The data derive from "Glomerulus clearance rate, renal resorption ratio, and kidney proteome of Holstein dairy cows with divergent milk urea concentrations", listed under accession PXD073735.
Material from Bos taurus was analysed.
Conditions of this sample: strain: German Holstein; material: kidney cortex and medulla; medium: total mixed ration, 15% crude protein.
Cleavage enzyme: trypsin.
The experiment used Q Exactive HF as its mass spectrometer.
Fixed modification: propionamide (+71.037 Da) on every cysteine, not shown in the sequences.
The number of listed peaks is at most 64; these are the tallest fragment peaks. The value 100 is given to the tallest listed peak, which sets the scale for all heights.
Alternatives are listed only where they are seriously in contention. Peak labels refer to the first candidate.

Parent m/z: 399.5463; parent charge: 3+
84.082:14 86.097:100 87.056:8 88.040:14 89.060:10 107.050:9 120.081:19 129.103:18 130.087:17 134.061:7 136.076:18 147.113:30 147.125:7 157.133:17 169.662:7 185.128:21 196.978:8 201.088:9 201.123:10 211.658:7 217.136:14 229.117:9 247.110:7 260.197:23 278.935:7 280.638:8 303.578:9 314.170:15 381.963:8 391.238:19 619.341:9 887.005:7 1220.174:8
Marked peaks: y1 +K at 147.113 | y2 +L at 260.197 | y3 +M at 391.238 | b2 +LA at 185.128 | b3 +E at 314.170 | y1-H2O at 129.103 | y1-NH3 at 130.087 | a2 at 157.133 | int. AE at 201.088 | int. DL-CO at 201.123 | int. DL at 229.117 | imm K-NH3 at 84.082 | imm L/I at 86.097 | imm D at 88.040 | imm Y at 136.076
Possible identities:
1. LAEYTDLMLK (very strong)
Mods: none
Formula: C54H89N11O17S
Precursor error: +1.0 ppm
Explained intensity: 68%
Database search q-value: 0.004
Source protein: Calbindin (CALB1, P04467)
Position in protein: 143-152
Protein's organism: Bos taurus
Precursor neutral mass: 1195.617 Da